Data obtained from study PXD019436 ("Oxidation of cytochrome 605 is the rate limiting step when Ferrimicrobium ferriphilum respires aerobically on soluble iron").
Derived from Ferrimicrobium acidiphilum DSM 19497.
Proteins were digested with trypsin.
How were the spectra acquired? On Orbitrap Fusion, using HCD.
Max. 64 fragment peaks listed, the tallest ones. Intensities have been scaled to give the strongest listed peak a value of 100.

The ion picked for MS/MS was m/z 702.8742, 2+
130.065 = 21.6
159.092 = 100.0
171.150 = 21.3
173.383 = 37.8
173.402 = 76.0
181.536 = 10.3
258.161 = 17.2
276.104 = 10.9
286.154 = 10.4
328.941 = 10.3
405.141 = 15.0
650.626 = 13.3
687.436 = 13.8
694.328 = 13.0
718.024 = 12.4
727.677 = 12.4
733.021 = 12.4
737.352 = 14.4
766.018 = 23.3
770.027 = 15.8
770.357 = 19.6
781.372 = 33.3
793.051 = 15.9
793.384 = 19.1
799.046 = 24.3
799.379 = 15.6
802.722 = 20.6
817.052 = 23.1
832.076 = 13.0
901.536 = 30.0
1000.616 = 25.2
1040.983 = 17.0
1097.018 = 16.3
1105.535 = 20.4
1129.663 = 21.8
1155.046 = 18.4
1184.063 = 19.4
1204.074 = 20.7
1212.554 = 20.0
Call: M[Oxidation]QEVVDVTIAGVK
Confidence: probable, 90%
Alternative assignments: none
Modified residues: oxidation on M1; Share of listed intensity explained: 15%; Cleavages seen: 4 of 12; Source protein: Putative formate dehydrogenase (FEAC_13830, A0A0D8FUU6); Protein's organism: Ferrimicrobium acidiphilum; Neutral mass: 1403.734 Da; Order taken from the database: M1-Q2, V5-D6, V7-K13
Fragment matches: 276.104 b2; 405.141 b3; 687.436 y7; 799.379 b7-H2O; 901.536 y9; 1000.616 y10; 1129.663 y11